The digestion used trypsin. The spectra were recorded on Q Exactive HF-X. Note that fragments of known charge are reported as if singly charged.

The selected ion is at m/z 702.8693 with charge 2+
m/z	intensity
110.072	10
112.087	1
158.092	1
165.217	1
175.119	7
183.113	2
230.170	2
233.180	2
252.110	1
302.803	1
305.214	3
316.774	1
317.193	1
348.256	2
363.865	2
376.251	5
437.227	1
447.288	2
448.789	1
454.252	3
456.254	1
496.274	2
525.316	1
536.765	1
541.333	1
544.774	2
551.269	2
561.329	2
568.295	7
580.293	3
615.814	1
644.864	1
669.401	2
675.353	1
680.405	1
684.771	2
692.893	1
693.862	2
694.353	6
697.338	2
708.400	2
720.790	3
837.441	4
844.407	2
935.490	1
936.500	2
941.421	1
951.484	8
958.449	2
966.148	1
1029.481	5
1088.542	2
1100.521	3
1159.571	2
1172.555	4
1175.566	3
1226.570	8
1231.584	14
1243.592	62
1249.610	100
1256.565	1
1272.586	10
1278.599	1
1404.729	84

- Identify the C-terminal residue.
  Arginine, symbol R.

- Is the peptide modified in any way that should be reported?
  Yes. To be listed: a TMTpro tag on the N-terminus.

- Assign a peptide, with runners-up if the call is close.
  (+304.21)-AANFENHAAR [0.99]

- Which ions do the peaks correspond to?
  y1 = 175.119 | y3 = 317.193 | y4 = 454.252 | y5 = 568.295 | y6 = 697.338 | y7 = 844.407 | y8 = 958.449 | y9 = 1029.481 | b1 = 376.251 | b2 = 447.288 | b3 = 561.329 | b4 = 708.400 | b5 = 837.441 | b6 = 951.484 | b7 = 1088.542 | b7 2+ = 544.774 | b8 = 1159.571 | b8 2+ = 580.293 | b9 2+ = 615.814 | y1-NH3 = 158.092 | y4-NH3 = 437.227 | y5-NH3 = 551.269 | y8-NH3 = 941.421 | a1 = 348.256 | a4 = 680.405 | p-H2O 2+ = 693.862 | p-NH3 2+ = 694.353 | p = 1404.729 | H immonium = 110.072 | R-NH3 immonium = 112.087 | cleaved tag = 305.214

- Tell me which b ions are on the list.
  b1, b2, b3, b4, b5, b6, b7, b8 and b9.